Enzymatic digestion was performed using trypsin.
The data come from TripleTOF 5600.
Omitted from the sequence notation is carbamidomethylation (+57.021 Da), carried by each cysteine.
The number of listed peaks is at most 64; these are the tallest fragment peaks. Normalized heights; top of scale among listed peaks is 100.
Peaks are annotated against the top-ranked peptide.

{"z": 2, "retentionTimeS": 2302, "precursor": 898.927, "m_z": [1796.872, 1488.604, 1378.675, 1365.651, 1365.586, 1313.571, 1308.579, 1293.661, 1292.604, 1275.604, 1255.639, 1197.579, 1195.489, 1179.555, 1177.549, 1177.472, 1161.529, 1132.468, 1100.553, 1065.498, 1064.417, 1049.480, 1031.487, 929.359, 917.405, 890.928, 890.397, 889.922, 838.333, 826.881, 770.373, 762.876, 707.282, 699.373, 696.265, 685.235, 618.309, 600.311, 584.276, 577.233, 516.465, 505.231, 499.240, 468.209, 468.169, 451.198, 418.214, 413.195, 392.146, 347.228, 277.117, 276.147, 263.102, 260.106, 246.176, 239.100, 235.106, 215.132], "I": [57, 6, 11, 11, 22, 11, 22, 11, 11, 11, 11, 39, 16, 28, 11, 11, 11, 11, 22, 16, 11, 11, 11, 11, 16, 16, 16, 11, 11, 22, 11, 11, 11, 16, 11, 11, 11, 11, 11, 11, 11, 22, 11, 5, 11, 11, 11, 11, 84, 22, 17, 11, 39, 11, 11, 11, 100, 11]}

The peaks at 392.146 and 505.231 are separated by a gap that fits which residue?
They sit 113.085 apart, and that matches leucine or isoleucine (L/I) (residue mass 113.084).

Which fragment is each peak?
- y2 +VK, 246.18
- y3 +T, 347.23
- y6 +NTH, 699.37
- y9 +NHD, 1065.50
- y10 +N, 1179.56
- b2 +DF, 263.10
- b3 +E, 392.15
- b4 +I, 505.23
- b5 +I, 618.31
- b11, 1313.57
- y10-H2O, 1161.53
- y11-NH3, 1275.60
- b5-H2O, 600.31
- b10-NH3, 1195.49
- a2, 235.11
- parent-H2O^2+, 889.92
- int. FE, 277.12

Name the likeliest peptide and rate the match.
{"DFEIINNHDNTHTVK": "99%"}

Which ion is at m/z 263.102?
The peak at m/z 263.102 is b2: the first 2 residues (DF), charge 1+.

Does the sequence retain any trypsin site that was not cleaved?
No missed cleavages.